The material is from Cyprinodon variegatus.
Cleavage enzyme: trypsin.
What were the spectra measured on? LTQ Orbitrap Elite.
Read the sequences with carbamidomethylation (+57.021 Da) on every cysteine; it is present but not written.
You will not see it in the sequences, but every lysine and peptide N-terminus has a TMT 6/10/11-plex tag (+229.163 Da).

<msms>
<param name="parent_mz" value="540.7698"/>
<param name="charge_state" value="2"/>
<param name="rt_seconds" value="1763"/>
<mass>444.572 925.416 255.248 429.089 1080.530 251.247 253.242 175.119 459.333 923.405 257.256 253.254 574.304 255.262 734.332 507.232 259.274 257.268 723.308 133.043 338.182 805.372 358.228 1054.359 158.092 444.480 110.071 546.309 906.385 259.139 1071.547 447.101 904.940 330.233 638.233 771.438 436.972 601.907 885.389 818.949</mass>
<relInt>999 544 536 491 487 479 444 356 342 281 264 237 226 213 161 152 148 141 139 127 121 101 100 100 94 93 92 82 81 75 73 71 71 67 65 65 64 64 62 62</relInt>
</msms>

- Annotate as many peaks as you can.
  175.12 [y(1)], 507.23 [y(4)], 723.31 [y(6)], 358.23 [b(1)], 574.30 [b(3)], 734.33 [b(4)], 805.37 [b(5)], 158.09 [y(1)-NH3], 259.14 [y(2)-NH3], 330.23 [a(1)], 546.31 [a(3)], 1080.53 [precursor], 133.04 [imm C(cam)]

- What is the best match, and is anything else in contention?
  {"QSECATR": "probable"}